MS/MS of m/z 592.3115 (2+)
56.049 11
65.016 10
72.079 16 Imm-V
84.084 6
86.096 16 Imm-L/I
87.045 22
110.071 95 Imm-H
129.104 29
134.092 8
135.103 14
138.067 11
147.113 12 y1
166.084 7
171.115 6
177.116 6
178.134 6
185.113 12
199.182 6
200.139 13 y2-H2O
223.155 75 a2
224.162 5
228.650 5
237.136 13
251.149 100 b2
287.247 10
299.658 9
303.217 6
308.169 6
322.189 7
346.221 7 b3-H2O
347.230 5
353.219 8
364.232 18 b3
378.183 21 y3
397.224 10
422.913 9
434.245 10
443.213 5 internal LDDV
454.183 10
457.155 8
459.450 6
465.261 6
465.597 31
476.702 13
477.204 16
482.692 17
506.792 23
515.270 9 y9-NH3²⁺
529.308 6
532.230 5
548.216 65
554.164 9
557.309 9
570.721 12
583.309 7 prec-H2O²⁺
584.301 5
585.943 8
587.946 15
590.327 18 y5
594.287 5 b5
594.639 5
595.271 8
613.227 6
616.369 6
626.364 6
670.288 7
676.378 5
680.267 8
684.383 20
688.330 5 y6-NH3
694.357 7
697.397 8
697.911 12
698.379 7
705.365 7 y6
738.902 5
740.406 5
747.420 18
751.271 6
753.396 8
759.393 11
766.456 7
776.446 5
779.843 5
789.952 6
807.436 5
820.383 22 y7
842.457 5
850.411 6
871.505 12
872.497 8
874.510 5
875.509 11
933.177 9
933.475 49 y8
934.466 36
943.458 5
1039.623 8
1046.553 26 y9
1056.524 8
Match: HILDDVLC(cam)AK 0.99
Chemical formula: C51H86N14O16S
Monoisotopic mass: 1182.6067 Da
Precursor error: +1.5 ppm
From protein: Sperm acrosome associated 5 (LOC100061578, F6YP75)
Position in protein: 107-116
Residues the ladder does not order: V6-L7, C8-A9

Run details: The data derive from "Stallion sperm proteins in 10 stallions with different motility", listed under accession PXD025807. This sample is of Equus caballus origin. Proteolytic enzyme: trypsin. Fragmentation was done with CID.